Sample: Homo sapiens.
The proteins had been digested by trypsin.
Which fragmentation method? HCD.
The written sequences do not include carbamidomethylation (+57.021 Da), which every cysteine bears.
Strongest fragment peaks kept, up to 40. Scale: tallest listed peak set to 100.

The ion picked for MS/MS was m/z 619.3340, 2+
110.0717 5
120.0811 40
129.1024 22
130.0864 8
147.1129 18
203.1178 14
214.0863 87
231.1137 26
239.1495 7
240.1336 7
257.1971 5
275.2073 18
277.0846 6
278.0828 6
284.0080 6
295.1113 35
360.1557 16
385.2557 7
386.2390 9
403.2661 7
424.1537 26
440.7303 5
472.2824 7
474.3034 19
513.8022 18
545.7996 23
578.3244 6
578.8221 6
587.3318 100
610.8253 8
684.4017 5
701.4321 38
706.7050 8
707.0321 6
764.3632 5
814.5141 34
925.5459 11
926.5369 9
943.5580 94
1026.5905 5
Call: FM(+15.99)ELNLAQKK
Posterior probability: 99%
Alternatives: none
Modified residues: oxidation on M2; Formula: C55H92N14O16S; Bond coverage: 8 of 9; Source protein: Prefoldin subunit 3 (VBP1, P61758); Position in protein: 62-71; Organism: Homo sapiens; Observed mass: 1236.653 Da; Residues whose order the peaks leave open: N5-L6
Fragment assignments: 587.3318 -> precursor-CH4SO²⁺, 943.5580 -> y8, 120.0811 -> imm(F), 701.4321 -> y6, 295.1113 -> b2, 814.5141 -> y7, 231.1137 -> b2-CH4SO, 424.1537 -> b3, 545.7996 -> y9²⁺, 129.1024 -> y1-H2O, 474.3034 -> y4, 275.2073 -> y2, 513.8022 -> y9-CH4SO²⁺, 147.1129 -> y1, 360.1557 -> b3-CH4SO, 925.5459 -> y8-H2O, 926.5369 -> y8-NH3, 386.2390 -> y3-NH3, 610.8253 -> precursor-NH3²⁺, 130.0864 -> y1-NH3, 385.2557 -> y3-H2O, 403.2661 -> y3, 472.2824 -> y8²⁺, 277.0846 -> int M(+15.99)E, 684.4017 -> y6-NH3, 764.3632 -> b6, 1026.5905 -> y9-CH4SO, 257.1971 -> y2-H2O